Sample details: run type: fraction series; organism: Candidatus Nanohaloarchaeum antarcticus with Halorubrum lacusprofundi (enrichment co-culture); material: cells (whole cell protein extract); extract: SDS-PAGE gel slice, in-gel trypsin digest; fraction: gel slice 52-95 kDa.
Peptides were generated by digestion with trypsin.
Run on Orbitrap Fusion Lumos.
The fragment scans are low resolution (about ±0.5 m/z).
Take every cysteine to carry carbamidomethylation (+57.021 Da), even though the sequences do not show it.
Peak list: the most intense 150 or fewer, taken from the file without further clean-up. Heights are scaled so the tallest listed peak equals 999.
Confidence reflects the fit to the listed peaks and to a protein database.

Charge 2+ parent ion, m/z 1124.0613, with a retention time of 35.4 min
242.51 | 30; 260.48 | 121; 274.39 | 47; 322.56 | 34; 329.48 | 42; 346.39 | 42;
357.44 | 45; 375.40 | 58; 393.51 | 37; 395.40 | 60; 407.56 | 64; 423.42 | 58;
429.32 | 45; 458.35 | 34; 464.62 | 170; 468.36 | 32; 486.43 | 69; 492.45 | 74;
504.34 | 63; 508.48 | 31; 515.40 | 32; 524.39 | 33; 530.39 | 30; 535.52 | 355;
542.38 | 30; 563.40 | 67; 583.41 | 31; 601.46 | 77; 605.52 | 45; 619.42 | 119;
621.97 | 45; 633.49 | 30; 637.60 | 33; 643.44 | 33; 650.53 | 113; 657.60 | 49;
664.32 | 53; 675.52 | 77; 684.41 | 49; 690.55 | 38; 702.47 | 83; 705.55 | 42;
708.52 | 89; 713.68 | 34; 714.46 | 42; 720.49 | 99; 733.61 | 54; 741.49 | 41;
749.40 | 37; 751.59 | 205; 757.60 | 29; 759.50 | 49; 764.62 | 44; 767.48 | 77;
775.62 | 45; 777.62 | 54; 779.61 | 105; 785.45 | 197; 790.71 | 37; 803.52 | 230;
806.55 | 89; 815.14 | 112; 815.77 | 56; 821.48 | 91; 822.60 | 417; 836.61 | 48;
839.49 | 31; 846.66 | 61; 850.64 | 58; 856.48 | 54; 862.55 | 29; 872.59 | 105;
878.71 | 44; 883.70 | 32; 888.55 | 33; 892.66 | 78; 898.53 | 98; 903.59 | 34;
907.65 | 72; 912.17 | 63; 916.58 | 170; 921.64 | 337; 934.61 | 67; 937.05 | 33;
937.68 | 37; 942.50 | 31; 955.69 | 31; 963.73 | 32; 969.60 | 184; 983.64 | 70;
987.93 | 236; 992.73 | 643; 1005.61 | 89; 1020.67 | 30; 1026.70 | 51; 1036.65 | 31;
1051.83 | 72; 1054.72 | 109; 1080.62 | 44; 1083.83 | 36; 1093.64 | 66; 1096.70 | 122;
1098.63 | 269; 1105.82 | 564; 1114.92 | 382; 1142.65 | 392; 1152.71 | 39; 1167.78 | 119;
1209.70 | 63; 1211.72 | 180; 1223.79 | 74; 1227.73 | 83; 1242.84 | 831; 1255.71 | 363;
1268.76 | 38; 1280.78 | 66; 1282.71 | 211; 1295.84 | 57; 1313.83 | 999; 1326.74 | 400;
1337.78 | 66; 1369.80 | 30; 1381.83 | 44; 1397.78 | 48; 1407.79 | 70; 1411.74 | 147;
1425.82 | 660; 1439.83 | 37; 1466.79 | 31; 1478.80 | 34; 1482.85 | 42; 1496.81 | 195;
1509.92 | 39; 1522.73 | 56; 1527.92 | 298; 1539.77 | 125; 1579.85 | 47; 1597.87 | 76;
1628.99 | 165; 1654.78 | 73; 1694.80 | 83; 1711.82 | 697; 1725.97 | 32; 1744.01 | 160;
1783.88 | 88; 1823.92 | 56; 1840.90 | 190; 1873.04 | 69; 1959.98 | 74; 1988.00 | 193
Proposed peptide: SGETEDTTIAHLAVATDAGFIK
Confidence in the match: 99%
Formula: C97H155N25O36
Theoretical neutral mass: 2246.1067 Da
Precursor error: +0.6 ppm
Matched intensity: 60%
Bond coverage: 18 of 21
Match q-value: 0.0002
Order not shown by the fragments: S1-E3, I21-K22
Interpreted peaks:
- y13, 1313.83
- y12, 1242.84
- b14, 1425.82
- y10, 992.73
- y11, 1105.82
- y8, 822.60
- b13, 1326.74
- b11, 1142.65
- p-H2O^2, 1114.92
- b12, 1255.71
- y5, 535.52
- y9, 921.64
- y15, 1527.92
- y19^2, 987.93
- b8-H2O, 803.52
- y7, 751.59
- b15, 1496.81
- b20, 1988.00
- b19, 1840.90
- b9-H2O, 916.58
- y16, 1628.99
- y17, 1744.01
- y2, 260.48
- b6, 619.42
- y6, 650.53
- y16^2, 815.14
- y17^2, 872.59
- b7, 720.49
- b8, 821.48
- b10, 1005.61
- b18, 1783.88
- b7-H2O, 702.47
- a12, 1227.73
- b16, 1597.87
- b14-H2O, 1407.79
- y18, 1873.04
- b9, 934.61
- b5, 504.34
- b4, 375.40
- y13-H2O, 1295.84
- y7-H2O, 733.61
- a14, 1397.78
- b16-H2O, 1579.85
- y12^2, 621.97
- y15-H2O, 1509.92
- b15-H2O, 1478.80
- y9-H2O, 903.59
- y17-H2O, 1725.97
- y6-NH3, 633.49